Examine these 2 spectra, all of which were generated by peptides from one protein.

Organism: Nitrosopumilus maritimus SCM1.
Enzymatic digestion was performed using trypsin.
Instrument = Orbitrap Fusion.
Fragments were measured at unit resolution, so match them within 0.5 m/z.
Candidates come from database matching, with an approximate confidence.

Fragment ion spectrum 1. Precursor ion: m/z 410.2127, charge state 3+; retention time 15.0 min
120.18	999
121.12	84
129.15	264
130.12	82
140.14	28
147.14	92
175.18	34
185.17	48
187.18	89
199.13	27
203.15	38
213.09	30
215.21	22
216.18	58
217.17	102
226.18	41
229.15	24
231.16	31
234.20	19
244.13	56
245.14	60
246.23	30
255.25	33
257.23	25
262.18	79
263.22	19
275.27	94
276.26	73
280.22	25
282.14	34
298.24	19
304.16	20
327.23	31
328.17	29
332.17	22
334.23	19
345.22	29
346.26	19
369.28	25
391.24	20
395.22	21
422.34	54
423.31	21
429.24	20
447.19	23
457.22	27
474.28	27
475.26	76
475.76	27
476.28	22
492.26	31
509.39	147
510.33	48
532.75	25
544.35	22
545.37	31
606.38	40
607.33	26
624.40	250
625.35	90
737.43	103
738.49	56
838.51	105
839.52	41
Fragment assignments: y1 (147.14), y2 (275.27), y3 (422.34), y4 (509.39), y5 (624.40), y6 (737.43), y6^2 (369.28), y7 (838.51), b2 (262.18), b3 (391.24), b4 (492.26), y1-H2O (129.15), y2-H2O (257.23), y5-H2O (606.38), b2-H2O (244.13), b2-NH3 (245.14), b4-H2O (474.28), a2 (234.20), imm F (120.18), y3+i (423.31), y4+i (510.33), y5+i (625.35), y6+i (738.49), y7+i (839.52)
Top candidate: FNETIDSFKK (99%)

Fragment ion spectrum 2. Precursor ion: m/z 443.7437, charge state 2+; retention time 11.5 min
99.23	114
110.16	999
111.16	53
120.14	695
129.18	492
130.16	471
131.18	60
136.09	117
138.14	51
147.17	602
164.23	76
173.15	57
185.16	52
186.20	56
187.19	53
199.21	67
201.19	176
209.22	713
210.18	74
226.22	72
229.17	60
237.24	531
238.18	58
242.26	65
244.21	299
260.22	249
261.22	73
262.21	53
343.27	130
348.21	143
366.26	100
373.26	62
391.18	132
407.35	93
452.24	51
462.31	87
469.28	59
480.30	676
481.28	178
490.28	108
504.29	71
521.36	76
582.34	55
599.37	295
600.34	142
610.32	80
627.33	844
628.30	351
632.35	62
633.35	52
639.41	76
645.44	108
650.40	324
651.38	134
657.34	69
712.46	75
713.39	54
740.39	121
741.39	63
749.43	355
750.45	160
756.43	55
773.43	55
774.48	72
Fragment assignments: y1 (147.17), y2 (260.22), y3 (407.35), y4 (521.36), y5 (650.40), y6 (749.43), b2 (237.24), b3 (366.26), b4 (480.30), b5 (627.33), b6 (740.39), y1-H2O (129.18), y2-H2O (242.26), y4-NH3 (504.29), y5-H2O (632.35), b3-H2O (348.21), b4-H2O (462.31), b5-NH3 (610.32), a2 (209.22), a4 (452.24), a5 (599.37), a6 (712.46), imm F (120.14), b4+i (481.28), b5+i (628.30), y5+i (651.38), b6+i (741.39), y6+i (750.45)
Top candidate: HVENFLK (99%)

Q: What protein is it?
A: peptidylprolyl isomerase (Nmar_0007, A9A4Z8).

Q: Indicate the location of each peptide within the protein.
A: HVENFLK (59-65), FNETIDSFKK (367-376).

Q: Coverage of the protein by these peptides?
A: They account for 17 of the protein's 509 residues (3%).